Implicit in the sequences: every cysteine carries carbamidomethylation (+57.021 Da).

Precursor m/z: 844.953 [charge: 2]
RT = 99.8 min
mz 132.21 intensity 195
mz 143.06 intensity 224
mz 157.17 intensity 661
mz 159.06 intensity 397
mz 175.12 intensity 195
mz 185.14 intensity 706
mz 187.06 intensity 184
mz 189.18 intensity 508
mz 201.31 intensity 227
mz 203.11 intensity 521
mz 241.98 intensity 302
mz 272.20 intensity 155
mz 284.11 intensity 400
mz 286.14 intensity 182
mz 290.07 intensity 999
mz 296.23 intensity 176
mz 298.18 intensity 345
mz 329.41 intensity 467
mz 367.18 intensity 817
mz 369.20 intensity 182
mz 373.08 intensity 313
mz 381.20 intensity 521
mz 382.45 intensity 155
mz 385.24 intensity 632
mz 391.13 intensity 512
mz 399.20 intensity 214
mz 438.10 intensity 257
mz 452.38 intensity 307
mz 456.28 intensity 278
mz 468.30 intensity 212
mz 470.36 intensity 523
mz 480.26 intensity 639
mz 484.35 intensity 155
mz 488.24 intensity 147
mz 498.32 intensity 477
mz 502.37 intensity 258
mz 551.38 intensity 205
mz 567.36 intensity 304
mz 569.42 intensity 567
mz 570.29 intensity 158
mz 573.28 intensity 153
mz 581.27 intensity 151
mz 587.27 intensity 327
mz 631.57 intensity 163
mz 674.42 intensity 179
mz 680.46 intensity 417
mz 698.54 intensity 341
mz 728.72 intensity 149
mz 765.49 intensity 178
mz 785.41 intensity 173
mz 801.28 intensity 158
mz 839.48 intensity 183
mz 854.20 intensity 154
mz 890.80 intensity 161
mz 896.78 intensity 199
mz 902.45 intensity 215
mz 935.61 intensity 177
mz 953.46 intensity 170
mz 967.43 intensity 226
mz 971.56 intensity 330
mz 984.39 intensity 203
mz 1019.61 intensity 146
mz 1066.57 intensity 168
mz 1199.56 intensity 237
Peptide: AIVTLAEGDTIDVTTGL - confident, 99%
Modifications: none; Elemental formula: C73H125N17O28; Bond coverage: 12 of 16; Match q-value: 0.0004; Measured neutral mass: 1687.891 Da
Annotated peaks:
y1: 132.21
a2: 157.17
b2: 185.14
y2: 189.18
y3-H2O: 272.20
b3: 284.11
y3: 290.07
b4-H2O: 367.18
b4: 385.24
y4: 391.13
a5: 470.36
b5-H2O: 480.26
b5: 498.32
b6-H2O: 551.38
b6: 569.42
b6 M+1: 570.29
b7-H2O: 680.46
b7: 698.54
b10-H2O: 953.46
b10: 971.56
b11-H2O: 1066.57
b12: 1199.56

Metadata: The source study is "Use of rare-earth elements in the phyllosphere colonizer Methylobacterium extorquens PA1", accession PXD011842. The biological source of the sample is Methylorubrum extorquens PA1. Recorded for this sample: strain: PA1; material: bacterial cells. Digested with trypsin. Precursors were fragmented using HCD; instrument: Orbitrap Fusion. The fragment scans are low resolution (about ±0.5 m/z).